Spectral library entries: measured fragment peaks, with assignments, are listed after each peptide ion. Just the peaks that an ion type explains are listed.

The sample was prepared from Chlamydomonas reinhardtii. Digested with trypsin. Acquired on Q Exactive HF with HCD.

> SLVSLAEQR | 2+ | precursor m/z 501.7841
802.441   334 [y7]
784.430   17 [y7-H2O]
703.373   623 [y6]
686.348   32 [y6-NH3]
685.363   23 [y6-H2O]
616.341   157 [y5]
486.230   15 [y4-NH3]
432.220   64 [y3]
369.212   33 [b4-H2O]
329.146   10 [int AEQ]
303.177   216 [y2]
300.192   48 [b3]
286.150   49 [y2-NH3]
285.167   11 [y2-H2O]
282.181   35 [b3-H2O]
272.159   12 [int SLA]
201.123   615 [b2]
201.086   10 [int AE]
187.108   63 [int VS]
185.128   30 [int LA]
175.119   113 [y1]
173.129   1000 [a2]
169.097   19 [int VS-H2O]
159.113   36 [int VS-CO]
158.093   15 [y1-NH3]
157.134   67 [int LA-CO]
Posterior probability: 0.99

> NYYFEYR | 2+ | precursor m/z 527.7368
940.416   23 [y6]
777.356   518 [y5]
760.330   39 [y5-NH3]
614.293   374 [y4]
597.267   16 [y4-NH3]
467.225   106 [y3]
450.200   15 [y3-NH3]
449.217   21 [y3-H2O]
441.176   63 [b3]
440.180   36 [int YFE]
338.182   349 [y2]
327.132   13 [int YY]
321.155   97 [y2-NH3]
311.138   61 [int YF]
299.139   42 [y4-NH3^2]
283.144   65 [int YF-CO]
278.114   66 [b2]
277.117   25 [int FE]
261.087   56 [b2-NH3]
250.118   694 [a2]
249.123   16 [int FE-CO]
175.119   183 [y1]
158.092   79 [y1-NH3]
136.076   1000 [immonium Y]
120.081   87 [immonium F]
112.087   23 [immonium R-NH3]
102.056   16 [immonium E]
Posterior probability: 0.99

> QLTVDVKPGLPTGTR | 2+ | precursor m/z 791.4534
1340.756   107 [y13]
1239.713   75 [y12]
1140.638   198 [y11]
1123.603   24 [y11-NH3]
1025.610   176 [y10]
926.542   257 [y9]
909.513   17 [y9-NH3]
798.446   1000 [y8]
782.941   285 [prec-NH3^2]
782.445   144 [prec-H2O^2]
781.418   30 [y8-NH3]
766.444   24 [b7-H2O]
727.419   31 [y14^2]
701.394   31 [y7]
670.883   66 [y13^2]
656.360   24 [b6]
644.372   19 [y6]
638.350   46 [b6-H2O]
620.855   25 [y12^2 isotope]
620.357   17 [y12^2]
570.822   25 [y11^2]
557.290   70 [b5]
540.269   151 [b5-NH3]
539.283   157 [b5-H2O]
531.288   157 [y5]
514.263   20 [y5-NH3]
513.307   27 [y10^2]
463.774   64 [y9^2]
429.234   27 [int LTVD]
425.239   83 [b4-NH3]
424.256   63 [b4-H2O]
415.219   38 [int TVDV]
399.727   21 [y8^2]
396.259   27 [int KPGL]
369.212   15 [int GLPT]
343.198   126 [b3]
333.190   17 [y3]
326.168   86 [b3-NH3]
325.187   137 [b3-H2O]
316.150   191 [int TVD]
268.163   22 [int PGL]
242.150   228 [b2]
228.170   47 [int VK]
225.123   42 [b2-NH3]
224.139   56 [b2-H2O]
215.139   37 [int LT]
215.102   20 [int VD]
214.155   227 [a2]
201.124   82 [int TV]
197.129   99 [int LT-H2O]
187.144   42 [int LT-CO]
187.109   18 [int VD-CO]
175.119   63 [y1]
173.129   132 [int TV-CO]
171.113   30 [int GL]
143.118   23 [int GL-CO]
129.112   16 [immonium R]
101.071   35 [a1]
Posterior probability: 0.99